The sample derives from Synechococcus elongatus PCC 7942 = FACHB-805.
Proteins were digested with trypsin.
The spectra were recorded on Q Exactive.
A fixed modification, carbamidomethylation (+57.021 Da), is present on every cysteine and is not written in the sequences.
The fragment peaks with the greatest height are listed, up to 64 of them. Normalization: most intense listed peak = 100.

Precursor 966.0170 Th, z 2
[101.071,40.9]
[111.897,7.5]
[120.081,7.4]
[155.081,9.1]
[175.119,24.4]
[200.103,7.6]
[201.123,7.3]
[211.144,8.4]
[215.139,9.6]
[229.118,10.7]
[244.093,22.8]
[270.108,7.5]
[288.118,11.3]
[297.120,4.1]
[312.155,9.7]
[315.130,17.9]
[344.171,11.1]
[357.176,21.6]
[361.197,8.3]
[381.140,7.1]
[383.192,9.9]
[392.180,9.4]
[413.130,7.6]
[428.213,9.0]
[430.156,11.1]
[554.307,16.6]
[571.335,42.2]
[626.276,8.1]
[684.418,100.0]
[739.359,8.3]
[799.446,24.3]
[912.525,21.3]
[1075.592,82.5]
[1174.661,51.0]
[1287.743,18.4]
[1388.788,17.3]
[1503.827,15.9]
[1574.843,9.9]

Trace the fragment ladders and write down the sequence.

The uncharged mass of the precursor at m/z 966.0170 (2+) is 1930.019 Da.

y series, read from the C-terminus, beginning at water plus a proton (19.018):
y1 175.119: +156.101 = R
y2 361.197: +186.078 = W
y4 571.335: +210.138 = perhaps L/I + P (order unknown)
y5 684.418: +113.083 = L/I
y6 799.446: +115.028 = D
y7 912.525: +113.079 = L/I
y8 1075.592: +163.067 = Y
y9 1174.661: +99.069 = V
y10 1287.743: +113.082 = L/I
y11 1388.788: +101.045 = T
y12 1503.827: +115.039 = D
Beyond the last y ion, up to the whole peptide (MH+): 427.20 = an unresolved gap

From the N-terminus, the b series, with one proton (1.007) as its origin:
b2 229.118: +228.111 = perhaps D + L/I, or E + V, or M + P (order unknown)
b3 357.176: +128.058 = Q
b4 428.213: +71.037 = A

Putting the steps together: [228.111 Da]QADTLVYLDL[210.138 Da]WR. This is not a full sequence. Read L as L or I.

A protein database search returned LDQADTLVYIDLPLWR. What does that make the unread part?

228.111 Da is LD, whose residues add up to 228.111.
210.138 Da is PL, whose residues add up to 210.137.
Its calculated mass is 1930.020 Da, and the precursor gives 1930.019.

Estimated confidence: near certain, 99%
Annotation:
* 101.07 = Q immonium
* 175.12 = y_1
* 200.10 = internal QA
* 201.12 = a_2
* 211.14 = internal LP
* 215.14 = internal TL
* 229.12 = b_2
* 244.09 = internal DQ
* 270.11 = internal ADT-18
* 288.12 = internal ADT
* 315.13 = internal DQA
* 344.17 = y_2-17
* 357.18 = b_3
* 361.20 = y_2
* 392.18 = internal YID
* 428.21 = b_4
* 430.16 = internal DQAD
* 554.31 = y_4-17
* 571.34 = y_4
* 626.28 = b_6-18
* 684.42 = y_5
* 739.36 = b_7-18
* 799.45 = y_6
* 912.53 = y_7
* 1075.59 = y_8
* 1174.66 = y_9
* 1287.74 = y_10
* 1388.79 = y_11
* 1503.83 = y_12
* 1574.84 = y_13